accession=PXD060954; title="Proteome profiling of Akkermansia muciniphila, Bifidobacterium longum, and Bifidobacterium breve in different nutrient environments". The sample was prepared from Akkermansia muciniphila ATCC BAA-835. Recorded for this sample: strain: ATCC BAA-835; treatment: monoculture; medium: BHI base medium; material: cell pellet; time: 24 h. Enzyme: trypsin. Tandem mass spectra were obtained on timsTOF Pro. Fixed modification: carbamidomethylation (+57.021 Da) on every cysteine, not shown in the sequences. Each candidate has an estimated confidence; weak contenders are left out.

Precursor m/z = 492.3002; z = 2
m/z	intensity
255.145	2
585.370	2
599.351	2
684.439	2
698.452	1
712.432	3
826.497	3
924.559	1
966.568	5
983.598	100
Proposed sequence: REILSIPR
Reliability: highly likely, 90%
Theoretical neutral mass: 982.5924 Da
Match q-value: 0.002
Protein match: TrkA-N domain protein (Amuc_0807, B2UQA5)
Species: Akkermansia muciniphila
Precursor neutral mass: 982.586 Da
Ion assignments:
983.60: precursor
712.43: b6
684.44: a6
599.35: b5
585.37: y5
255.15: y2-NH3
698.45: y6